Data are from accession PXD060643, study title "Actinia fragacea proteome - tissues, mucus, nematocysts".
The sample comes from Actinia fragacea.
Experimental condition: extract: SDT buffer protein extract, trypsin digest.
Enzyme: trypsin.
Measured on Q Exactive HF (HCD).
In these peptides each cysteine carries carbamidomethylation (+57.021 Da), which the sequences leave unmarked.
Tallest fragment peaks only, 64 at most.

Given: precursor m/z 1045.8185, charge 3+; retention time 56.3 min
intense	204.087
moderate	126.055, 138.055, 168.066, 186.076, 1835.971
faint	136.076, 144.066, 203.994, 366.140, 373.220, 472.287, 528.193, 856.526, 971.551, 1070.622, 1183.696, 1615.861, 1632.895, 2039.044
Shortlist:
* YN(+1501.56)ATLVDGTLLVPTR isolated at M+1 | 90%
Mods: an N-glycan of composition HexNAc5Hex3 on N2
Molecular formula: C131H216N24O63
Monoisotopic mass: 3133.4436 Da
Share of listed intensity explained: 88%
Bonds covered: 6 of 14
Observed mass: 3134.434 Da (M+1 peak)
Annotation:
- Y immonium, 136.08
- HexNAc fragment, 138.06
- HexNAc fragment, 144.07
- HexNAc-2H2O, 168.07
- HexNAc-H2O, 186.08
- HexNAc, 204.09
- HexHexNAc, 366.14
- y3+, 373.22
- y4+, 472.29
- Hex2HexNAc, 528.19
- y8+, 856.53
- y9+, 971.55
- y10+, 1070.62
- y11+, 1183.70
- Y0+, 1632.90
- Y1+, 1835.97
- Y2+, 2039.04